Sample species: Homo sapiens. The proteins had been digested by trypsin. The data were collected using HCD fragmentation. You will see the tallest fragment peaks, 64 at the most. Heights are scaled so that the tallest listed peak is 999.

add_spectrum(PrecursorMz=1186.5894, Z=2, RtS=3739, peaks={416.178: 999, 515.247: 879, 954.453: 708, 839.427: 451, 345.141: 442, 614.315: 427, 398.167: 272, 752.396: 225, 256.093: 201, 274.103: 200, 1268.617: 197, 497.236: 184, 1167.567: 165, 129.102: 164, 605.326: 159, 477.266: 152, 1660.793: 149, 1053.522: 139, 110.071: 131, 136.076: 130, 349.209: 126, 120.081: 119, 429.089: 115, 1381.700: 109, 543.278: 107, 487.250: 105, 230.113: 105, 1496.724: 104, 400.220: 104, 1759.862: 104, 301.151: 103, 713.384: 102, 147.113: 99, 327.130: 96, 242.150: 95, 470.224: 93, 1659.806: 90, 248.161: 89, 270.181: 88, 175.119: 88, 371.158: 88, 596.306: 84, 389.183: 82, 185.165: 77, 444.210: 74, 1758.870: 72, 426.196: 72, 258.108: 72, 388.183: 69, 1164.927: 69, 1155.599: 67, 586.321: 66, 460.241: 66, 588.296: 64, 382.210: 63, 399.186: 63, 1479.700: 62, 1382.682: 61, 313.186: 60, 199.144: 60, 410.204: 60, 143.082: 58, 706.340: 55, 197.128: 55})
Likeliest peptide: DSAAAVVVYDITNVN[Deamidated]SFQQTTK
Estimated confidence: high, 99%
Mods: deamidation on N15
Molecular formula: C103H162N26O38
Monoisotopic mass: 2371.1543 Da
Error: +4.2 ppm
Bonds covered: 19 of 21
Observed mass: 2371.164 Da
Fragment matches:
Imm-F 120.081
y(1)-H2O 129.102
Imm-Y 136.076
AA internal 143.082
y(1) 147.113
VV internal 199.144
QT internal 230.113
AAV internal 242.150
y(2) 248.161
b(3)-H2O 256.093
AVV internal 270.181
b(3) 274.103
SAAA internal 301.151
AAAV internal 313.186
b(4)-H2O 327.130
b(4) 345.141
y(3) 349.209
a(5) 388.183
b(5)-H2O 398.167
b(5) 416.178
DITN internal 444.210
y(4)-NH3 460.241
y(4) 477.266
a(6) 487.250
b(6)-H2O 497.236
b(6) 515.247
a(7) 586.321
y(5)-NH3 588.296
b(7)-H2O 596.306
y(5) 605.326
b(7) 614.315
b(8) 713.384
y(6) 752.396
y(7) 839.427
y(8) 954.453
y(9) 1053.522
y(10) 1167.567
y(11) 1268.617
y(12) 1381.700
y(13)-NH3 1479.700
y(13) 1496.724
y(15) 1758.870
y(15) M+1 1759.862